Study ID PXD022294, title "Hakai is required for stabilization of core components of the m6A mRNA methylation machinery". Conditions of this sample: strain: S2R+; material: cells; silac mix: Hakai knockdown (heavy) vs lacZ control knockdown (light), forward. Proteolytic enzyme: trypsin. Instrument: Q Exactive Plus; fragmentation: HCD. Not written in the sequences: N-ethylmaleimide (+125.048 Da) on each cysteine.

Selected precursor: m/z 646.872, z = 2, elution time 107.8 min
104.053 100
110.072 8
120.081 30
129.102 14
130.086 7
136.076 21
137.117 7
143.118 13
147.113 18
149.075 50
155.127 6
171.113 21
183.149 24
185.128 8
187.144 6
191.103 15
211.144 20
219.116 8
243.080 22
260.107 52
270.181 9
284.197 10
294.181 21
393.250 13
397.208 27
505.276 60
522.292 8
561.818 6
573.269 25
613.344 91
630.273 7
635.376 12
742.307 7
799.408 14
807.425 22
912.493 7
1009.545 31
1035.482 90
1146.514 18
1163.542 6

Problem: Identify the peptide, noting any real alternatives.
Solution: GLLPLADPPYTK[+8.0142]
Probability: 0.99
Competing matches: none

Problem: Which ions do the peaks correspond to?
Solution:
ion	m/z
y1	155.13
y5	613.34
y7	799.41
y8	912.49
y9	1009.55
y9++	505.28
y10++	561.82
b2	171.11
b3	284.20
y1-H2O	137.12
a2	143.12
int. PLAD	397.21
imm. Y	136.08

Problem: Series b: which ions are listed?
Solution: b2 and b3.

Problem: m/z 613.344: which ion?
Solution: It is y5 at m/z 613.344: the last 5 residues (PPYTK), charge 1+.